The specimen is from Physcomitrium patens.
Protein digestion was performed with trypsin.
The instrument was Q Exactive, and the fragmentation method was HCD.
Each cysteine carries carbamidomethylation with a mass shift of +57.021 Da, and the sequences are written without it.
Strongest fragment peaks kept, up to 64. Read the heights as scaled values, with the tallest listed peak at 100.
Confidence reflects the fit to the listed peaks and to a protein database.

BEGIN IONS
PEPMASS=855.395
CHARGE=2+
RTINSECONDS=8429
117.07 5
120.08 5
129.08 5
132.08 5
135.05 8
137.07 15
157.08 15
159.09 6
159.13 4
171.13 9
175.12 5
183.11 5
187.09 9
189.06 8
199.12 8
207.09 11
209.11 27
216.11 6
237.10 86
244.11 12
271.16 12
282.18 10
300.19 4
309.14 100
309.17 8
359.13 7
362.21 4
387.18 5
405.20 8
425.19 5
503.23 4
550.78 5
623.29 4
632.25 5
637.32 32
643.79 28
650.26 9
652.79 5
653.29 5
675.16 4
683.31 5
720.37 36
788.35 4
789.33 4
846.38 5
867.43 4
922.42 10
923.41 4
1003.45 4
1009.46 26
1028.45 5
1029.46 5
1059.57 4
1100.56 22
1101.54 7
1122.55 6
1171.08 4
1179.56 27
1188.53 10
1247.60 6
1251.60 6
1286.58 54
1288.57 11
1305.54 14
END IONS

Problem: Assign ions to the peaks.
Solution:
m/z 120.08: immonium F
m/z 159.09: immonium W
m/z 175.12: y1
m/z 216.11: a2
m/z 244.11: b2
m/z 359.13: b3
m/z 683.31: b7-H2O
m/z 720.37: y6
m/z 788.35: b8
m/z 846.38: precursor-H2O²⁺
m/z 922.42: y8
m/z 1009.46: y9
m/z 1122.55: y10
m/z 1179.56: y11

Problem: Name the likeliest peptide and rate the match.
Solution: GWDTAGLSSDPETFAR
Estimated probability: 0.99

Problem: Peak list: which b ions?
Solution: b2, b3 and b8.

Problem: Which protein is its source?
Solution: Chlorophyll a-b binding protein, chloroplastic (PHYPADRAFT_124625, P20866), residues 80 to 95 (other genes whose proteins hold it: 14).